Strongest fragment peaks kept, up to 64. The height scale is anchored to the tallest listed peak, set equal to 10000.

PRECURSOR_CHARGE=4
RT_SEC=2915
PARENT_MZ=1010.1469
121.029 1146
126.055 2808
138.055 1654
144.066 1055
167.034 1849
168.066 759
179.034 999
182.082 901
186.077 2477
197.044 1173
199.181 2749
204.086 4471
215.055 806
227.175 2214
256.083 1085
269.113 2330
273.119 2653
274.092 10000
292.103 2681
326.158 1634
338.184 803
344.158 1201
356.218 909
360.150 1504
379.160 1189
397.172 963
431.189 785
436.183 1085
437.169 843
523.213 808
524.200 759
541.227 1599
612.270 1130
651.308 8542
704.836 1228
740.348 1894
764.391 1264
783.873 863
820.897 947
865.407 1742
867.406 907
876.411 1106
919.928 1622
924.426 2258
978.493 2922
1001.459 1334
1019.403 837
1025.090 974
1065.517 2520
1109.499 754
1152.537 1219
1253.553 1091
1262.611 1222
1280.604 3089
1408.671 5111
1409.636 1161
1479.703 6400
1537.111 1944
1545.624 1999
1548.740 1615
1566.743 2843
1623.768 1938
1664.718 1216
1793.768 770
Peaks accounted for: none
Peptide: unknown
Neutral mass: 4036.558 Da

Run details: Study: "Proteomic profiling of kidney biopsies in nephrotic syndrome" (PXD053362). The sample comes from Homo sapiens. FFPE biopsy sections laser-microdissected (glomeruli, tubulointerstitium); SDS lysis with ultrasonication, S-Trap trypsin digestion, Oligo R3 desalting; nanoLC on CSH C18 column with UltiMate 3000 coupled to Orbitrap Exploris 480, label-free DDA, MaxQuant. Conditions of this sample: material: laser-microdissected kidney biopsy tissue (FFPE); clinical group: idiopathic nephrotic syndrome. The proteins had been digested by trypsin. Tandem mass spectra were obtained on Orbitrap Exploris 480 by means of HCD fragmentation.